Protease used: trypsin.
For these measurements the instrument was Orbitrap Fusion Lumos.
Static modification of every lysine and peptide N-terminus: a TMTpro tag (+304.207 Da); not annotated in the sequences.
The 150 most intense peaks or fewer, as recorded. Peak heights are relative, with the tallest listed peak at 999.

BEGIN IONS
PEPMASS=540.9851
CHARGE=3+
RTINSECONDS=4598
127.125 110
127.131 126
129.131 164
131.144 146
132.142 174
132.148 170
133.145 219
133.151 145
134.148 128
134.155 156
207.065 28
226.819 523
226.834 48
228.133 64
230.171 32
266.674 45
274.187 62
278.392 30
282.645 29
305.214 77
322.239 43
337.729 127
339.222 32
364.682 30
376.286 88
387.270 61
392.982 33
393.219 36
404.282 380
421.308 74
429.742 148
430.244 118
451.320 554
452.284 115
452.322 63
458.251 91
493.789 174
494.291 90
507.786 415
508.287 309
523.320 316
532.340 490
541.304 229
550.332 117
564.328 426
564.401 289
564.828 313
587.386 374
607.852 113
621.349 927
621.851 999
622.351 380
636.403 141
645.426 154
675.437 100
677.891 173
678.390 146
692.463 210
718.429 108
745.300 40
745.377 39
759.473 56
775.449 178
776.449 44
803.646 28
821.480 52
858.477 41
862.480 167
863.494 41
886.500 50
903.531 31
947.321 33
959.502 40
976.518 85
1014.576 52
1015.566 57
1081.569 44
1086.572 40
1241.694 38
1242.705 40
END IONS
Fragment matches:
ion	m/z
y2 +VR	274.187
y3 +I	387.270
y5 +SL	587.386
y6 +M	718.429
y7 +G	775.449
y8 +S	862.480
y9 +N	976.518
b1 +V	404.282
b2 +Q	532.340
b3 +L	645.426
b4 +N	759.473
y9-NH3	959.502
b6-NH3	886.500
a1	376.286
tag ion	305.214
reporter	127.125
reporter	127.131
reporter	129.131
reporter	131.144
reporter	132.142
reporter	132.148
reporter	133.145
reporter	133.151
reporter	134.148
reporter	134.155
y7 M+1	776.449
Interpretation: VQLNSGMSLIVR 0.99
PTMs: only the fixed ones | Formula: C64[13C]7H126N18[15N]2O20S | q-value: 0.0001 | Observed mass: 1619.933 Da | Order not shown by the fragments: S8-L9, V11-R12